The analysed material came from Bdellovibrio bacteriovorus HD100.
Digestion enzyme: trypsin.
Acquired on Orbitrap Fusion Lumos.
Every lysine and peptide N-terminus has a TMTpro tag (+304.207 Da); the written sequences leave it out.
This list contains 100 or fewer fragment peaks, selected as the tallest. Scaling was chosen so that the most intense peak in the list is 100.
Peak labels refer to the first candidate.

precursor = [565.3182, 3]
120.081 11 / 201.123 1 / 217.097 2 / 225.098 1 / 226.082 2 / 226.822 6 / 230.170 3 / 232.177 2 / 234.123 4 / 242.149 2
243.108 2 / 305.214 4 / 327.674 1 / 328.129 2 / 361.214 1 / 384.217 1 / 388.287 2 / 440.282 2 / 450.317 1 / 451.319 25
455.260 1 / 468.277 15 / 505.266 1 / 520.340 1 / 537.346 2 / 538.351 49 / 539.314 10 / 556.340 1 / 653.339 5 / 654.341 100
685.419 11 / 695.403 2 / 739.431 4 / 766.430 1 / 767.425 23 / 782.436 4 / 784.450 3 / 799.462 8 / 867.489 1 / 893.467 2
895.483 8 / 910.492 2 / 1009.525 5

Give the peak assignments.
  451.319 y1+ +K
  538.351 y2+ +S
  685.419 y3+ +F
  799.462 y4+ +N
  468.277 b1+ +Y
  539.314 b2+ +A
  654.341 b3+ +D
  767.425 b4+ +L
  895.483 b5+ +Q
  1009.525 b6+ +N
  520.340 y2-H2O+
  782.436 y4-NH3+
  910.492 y5-NH3+
  455.260 y5-H2O++
  440.282 a1+
  739.431 a4+
  867.489 a5+
  242.149 internal-LQ
  243.108 internal-QN
  120.081 Imm-F
  305.214 whole tag

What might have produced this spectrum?
YADLQNFSK
Confidence: 0.99

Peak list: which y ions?
y1, y2, y3 and y4.

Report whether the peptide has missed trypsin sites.
No, none.